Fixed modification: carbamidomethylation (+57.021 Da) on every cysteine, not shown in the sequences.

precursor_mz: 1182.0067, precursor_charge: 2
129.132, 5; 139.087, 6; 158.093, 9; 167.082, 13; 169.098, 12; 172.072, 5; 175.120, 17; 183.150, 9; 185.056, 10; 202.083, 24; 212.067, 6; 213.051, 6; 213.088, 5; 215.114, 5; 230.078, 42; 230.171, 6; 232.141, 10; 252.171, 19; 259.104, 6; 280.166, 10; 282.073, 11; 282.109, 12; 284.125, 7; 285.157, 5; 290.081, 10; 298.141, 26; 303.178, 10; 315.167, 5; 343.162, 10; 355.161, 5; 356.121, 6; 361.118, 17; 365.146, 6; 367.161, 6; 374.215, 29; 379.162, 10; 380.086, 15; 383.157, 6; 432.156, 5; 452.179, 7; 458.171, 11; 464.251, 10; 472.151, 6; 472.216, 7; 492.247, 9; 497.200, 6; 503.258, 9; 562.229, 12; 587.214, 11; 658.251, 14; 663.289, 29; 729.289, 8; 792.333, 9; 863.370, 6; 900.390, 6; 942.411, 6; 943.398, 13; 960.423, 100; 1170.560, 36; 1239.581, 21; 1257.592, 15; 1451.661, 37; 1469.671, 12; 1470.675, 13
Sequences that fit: {"DNLGNSNVPDS(ph)PIPAECEAAGR": "90%", "DNLGNS(ph)NVPDSPIPAECEAAGR": "10%"}
PTMs: phosphorylation on S11 | Formula: C92H148N29O40PS | Calculated monoisotopic mass: 2361.9897 Da | Error: +3.9 ppm | Explained intensity: 71% | Backbone bonds with an ion: 12 of 21 | Protein match: Melanoma inhibitory activity protein 2 (Mia2, Q91ZV0) | Position in protein: 1261-1282 | Organism: Mus musculus | Observed mass: 2361.999 Da
Marked peaks (top candidate):
129.132, 5 n/a; 139.087, 6 n/a; 158.093, 9 y1-NH3; 167.082, 13 n/a; 169.098, 12 int PA; 172.072, 5 int GN; 175.120, 17 y1; 183.150, 9 n/a; 185.056, 10 n/a; 202.083, 24 a2; 212.067, 6 b2-H2O; 213.051, 6 b2-NH3; 213.088, 5 int PD; 215.114, 5 y2-NH3; 230.078, 42 b2; 230.171, 6 n/a; 232.141, 10 y2; 252.171, 19 n/a; 259.104, 6 int GNS; 280.166, 10 n/a; 282.073, 11 n/a; 282.109, 12 n/a; 284.125, 7 n/a; 285.157, 5 int NLG; 290.081, 10 int EC; 298.141, 26 int PAE; 303.178, 10 y3; 315.167, 5 a3; 343.162, 10 b3; 355.161, 5 n/a; 356.121, 6 n/a; 361.118, 17 int AEC; 365.146, 6 n/a; 367.161, 6 n/a; 374.215, 29 y4; 379.162, 10 n/a; 380.086, 15 int PDS(ph); 383.157, 6 b4-NH3; 432.156, 5 int CEAA; 452.179, 7 n/a; 458.171, 11 int PAEC; 464.251, 10 n/a; 472.151, 6 n/a; 472.216, 7 n/a; 492.247, 9 n/a; 497.200, 6 b5-NH3; 503.258, 9 y5; 562.229, 12 n/a; 587.214, 11 int PAECE; 658.251, 14 int PAECEA; 663.289, 29 y6; 729.289, 8 n/a; 792.333, 9 y7; 863.370, 6 y8; 900.390, 6 n/a; 942.411, 6 y9-H2O; 943.398, 13 y9-NH3; 960.423, 100 y9; 1170.560, 36 y11; 1239.581, 21 y12-H3PO4; 1257.592, 15 n/a; 1451.661, 37 y14-H3PO4; 1469.671, 12 n/a; 1470.675, 13 n/a

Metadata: The material is from Mus musculus. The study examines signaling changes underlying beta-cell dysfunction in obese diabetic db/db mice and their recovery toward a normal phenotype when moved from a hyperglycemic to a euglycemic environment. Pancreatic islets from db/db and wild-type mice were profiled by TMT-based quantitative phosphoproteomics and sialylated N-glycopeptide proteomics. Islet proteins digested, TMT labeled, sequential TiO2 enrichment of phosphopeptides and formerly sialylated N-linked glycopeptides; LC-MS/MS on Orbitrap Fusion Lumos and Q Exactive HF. The sample: strain: C57BL/6J; material: pancreatic islets.